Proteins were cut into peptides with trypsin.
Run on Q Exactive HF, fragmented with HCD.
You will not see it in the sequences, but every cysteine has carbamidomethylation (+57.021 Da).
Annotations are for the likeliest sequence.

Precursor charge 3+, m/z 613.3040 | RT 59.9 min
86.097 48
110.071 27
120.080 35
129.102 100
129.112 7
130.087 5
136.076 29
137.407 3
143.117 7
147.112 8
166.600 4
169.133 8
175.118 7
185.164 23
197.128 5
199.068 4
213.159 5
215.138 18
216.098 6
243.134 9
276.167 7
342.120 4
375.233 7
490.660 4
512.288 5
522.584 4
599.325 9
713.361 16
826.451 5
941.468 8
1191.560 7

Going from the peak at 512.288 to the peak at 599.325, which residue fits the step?
A difference of 87.037 is observed; it matches serine (S), residue mass 87.032.

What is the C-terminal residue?
R, arginine.

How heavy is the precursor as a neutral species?
1836.890 Da, which is the difference m/z − 1.00728 multiplied by 3.

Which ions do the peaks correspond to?
86.10 imm. L/I, 110.07 imm. H, 120.08 imm. F, 129.11 imm. R, 136.08 imm. Y, 175.12 y(1), 276.17 b(2), 375.23 y(3), 512.29 y(4), 599.33 y(5), 713.36 y(6), 826.45 y(7), 941.47 y(8), 1191.56 y(10)

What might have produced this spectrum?
FKLEESYDLNSHLSR, confident, 99%

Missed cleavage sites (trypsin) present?
The missed-cleavage count is 1, with no cut after K2.

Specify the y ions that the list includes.
y1, y3, y4, y5, y6, y7, y8 and y10.

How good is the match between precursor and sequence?
Since the calculated m/z is 613.3075, the error works out to -5.7 ppm.